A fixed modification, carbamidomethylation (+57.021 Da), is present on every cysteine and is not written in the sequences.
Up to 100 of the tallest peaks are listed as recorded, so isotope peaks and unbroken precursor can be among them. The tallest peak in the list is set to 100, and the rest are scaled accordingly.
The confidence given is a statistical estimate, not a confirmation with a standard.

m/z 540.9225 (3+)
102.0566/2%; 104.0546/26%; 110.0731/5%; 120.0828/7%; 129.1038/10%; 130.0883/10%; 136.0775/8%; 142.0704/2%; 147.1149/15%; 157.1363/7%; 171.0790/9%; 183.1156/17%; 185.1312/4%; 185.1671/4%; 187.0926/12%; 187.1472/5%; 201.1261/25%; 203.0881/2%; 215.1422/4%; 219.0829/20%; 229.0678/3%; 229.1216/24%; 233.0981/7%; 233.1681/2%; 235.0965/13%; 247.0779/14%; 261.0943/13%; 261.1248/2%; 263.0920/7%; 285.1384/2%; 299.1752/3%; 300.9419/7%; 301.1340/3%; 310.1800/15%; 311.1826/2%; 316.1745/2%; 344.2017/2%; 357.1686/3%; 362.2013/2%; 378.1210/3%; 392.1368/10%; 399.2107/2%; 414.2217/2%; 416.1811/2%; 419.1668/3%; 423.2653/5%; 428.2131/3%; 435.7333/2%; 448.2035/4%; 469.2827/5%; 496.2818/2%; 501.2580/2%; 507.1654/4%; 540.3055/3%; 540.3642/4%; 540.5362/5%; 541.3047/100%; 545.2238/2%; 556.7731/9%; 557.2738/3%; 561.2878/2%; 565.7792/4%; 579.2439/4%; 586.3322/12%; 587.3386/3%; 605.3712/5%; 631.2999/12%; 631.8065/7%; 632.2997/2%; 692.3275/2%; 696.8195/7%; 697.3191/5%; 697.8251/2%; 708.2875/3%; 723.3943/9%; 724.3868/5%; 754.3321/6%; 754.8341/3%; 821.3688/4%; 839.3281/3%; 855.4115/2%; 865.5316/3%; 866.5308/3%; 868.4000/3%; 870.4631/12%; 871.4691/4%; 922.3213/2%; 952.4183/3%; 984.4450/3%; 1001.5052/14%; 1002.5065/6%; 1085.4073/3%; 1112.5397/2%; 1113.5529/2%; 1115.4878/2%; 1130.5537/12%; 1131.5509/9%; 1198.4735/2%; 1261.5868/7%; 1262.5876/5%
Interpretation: LDMMEMFHYLYK [high]
Molecular formula: C75H109N15O19S3; Precursor mass error: +16.7 ppm; Explained intensity: 62%; Bonds covered: 11 of 11; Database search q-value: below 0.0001; Order not shown by the fragments: none
Fragment annotation: 102.06 = imm E | 104.05 = imm M | 110.07 = imm H | 120.08 = imm F | 129.10 = y(1)-H2O | 130.09 = y(1)-NH3 | 136.08 = imm Y | 147.11 = y(1) | 201.13 = a(2) | 219.08 = int(DM-CO) | 229.12 = b(2) | 233.10 = int(ME-CO) | 235.10 = int(MM-CO) | 247.08 = int(DM) | 261.09 = int(ME) | 263.09 = int(MM) | 285.14 = int(FH) | 301.13 = int(HY) | 310.18 = y(2) | 311.18 = y(2) M+1 | 362.20 = y(5)^2 | 378.12 = int(DMM) | 392.14 = int(MME) | 414.22 = int(HYL) | 416.18 = int(MFH) | 423.27 = y(3) | 435.73 = y(6)^2 | 448.20 = int(FHY) | 501.26 = y(7)^2 | 507.17 = int(DMME) | 545.22 = int(EMFH) | 556.77 = y(8)-H2O^2 | 557.27 = y(8)-H2O^2 M+1 | 561.29 = int(FHYL) | 565.78 = y(8)^2 | 579.24 = int(MFHY) | 586.33 = y(4) | 587.34 = y(4) M+1 | 631.30 = y(9)^2 | 631.81 = y(9)^2 M+1 | 696.82 = y(10)^2 | 697.32 = y(10)^2 M+1 | 697.83 = y(10)^2 M+2 | 723.39 = y(5) | 754.33 = y(11)^2 | 754.83 = y(11)^2 M+1 | 870.46 = y(6) | 871.47 = y(6) M+1 | 1001.51 = y(7) | 1002.51 = y(7) M+1 | 1112.54 = y(8)-H2O | 1113.55 = y(8)-H2O M+1 | 1130.55 = y(8) | 1131.55 = y(8) M+1 | 1198.47 = b(9) | 1261.59 = y(9) | 1262.59 = y(9) M+1

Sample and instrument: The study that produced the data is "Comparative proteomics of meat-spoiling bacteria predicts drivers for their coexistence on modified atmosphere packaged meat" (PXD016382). Digestion enzyme: trypsin. Acquisition details: instrument Q Exactive HF-X, fragmentation HCD.